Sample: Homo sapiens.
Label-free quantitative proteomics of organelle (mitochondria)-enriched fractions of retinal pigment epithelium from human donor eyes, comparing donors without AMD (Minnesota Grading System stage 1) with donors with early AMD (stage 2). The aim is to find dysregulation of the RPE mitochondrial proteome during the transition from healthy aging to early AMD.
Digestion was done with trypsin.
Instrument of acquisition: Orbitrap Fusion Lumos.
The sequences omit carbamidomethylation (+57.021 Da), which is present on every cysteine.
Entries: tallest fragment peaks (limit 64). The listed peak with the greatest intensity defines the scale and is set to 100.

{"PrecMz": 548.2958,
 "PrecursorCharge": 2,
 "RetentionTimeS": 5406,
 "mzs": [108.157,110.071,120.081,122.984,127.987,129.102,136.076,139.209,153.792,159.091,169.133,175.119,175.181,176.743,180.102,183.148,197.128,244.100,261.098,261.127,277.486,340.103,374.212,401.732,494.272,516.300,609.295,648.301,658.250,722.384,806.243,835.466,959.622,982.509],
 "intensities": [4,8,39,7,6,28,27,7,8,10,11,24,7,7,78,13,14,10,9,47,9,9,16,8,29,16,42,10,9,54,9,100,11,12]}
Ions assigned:
- y1, 175.119
- y4, 494.272
- y5, 609.295
- y6, 722.384
- y7, 835.466
- y8, 982.509
- b2, 261.127
- b3, 374.212
- b2-CH4SO, 197.128
- precursor-CH4SO++, 516.300
- imm. F, 120.081
Best match: LM(+15.99)LLDATFR, firm, 99%
Elemental formula: C49H82N12O14S
Error: -2.2 ppm
Cleavages seen: 6 of 8
From protein: Neutral cholesterol ester hydrolase 1 (NCEH1, Q6PIU2)
Species: Homo sapiens
Precursor neutral mass: 1094.577 Da